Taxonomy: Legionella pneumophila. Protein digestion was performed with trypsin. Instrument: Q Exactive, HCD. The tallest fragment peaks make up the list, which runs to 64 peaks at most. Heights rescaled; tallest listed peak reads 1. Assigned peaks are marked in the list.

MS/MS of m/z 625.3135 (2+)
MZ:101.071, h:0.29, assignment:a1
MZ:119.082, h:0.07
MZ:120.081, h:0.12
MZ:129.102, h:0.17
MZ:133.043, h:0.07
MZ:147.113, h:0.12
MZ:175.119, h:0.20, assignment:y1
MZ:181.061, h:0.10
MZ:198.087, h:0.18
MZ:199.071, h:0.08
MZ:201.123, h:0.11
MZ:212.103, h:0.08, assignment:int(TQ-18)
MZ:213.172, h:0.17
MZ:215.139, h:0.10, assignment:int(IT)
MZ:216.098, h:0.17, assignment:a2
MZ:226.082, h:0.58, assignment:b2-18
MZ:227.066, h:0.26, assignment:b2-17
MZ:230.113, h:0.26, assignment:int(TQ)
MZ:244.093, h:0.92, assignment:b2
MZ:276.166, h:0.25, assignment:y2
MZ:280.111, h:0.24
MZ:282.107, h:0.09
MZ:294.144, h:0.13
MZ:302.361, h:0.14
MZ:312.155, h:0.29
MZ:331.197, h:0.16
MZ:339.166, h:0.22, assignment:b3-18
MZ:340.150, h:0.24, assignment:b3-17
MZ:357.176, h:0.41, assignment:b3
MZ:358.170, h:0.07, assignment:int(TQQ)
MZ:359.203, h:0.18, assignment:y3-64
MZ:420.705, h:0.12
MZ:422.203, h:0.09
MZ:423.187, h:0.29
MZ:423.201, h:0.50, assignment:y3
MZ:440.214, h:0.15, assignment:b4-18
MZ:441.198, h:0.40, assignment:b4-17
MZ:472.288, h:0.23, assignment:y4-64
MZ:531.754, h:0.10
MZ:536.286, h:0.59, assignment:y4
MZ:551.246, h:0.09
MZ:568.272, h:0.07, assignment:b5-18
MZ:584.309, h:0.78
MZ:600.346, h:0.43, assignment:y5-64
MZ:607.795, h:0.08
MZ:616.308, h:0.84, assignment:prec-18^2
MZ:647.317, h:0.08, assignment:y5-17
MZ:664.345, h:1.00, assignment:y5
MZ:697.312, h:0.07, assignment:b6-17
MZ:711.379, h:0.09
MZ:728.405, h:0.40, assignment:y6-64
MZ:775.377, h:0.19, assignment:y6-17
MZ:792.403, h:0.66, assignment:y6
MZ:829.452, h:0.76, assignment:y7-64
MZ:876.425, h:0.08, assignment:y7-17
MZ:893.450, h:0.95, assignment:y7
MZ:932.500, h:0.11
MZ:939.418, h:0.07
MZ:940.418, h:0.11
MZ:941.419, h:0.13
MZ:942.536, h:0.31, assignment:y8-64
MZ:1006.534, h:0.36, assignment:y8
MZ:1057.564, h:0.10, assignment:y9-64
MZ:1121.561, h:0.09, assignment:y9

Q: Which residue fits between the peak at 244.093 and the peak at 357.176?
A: It works out to 113.083, which fits leucine or isoleucine (L/I) (residue mass 113.084).

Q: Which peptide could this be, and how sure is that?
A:
1. QDITQQIM(ox)TR, 99%

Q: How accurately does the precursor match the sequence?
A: Computed m/z 625.3139, giving -0.6 ppm error.

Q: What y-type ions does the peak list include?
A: y1, y2, y3, y4, y5, y6, y7, y8 and y9.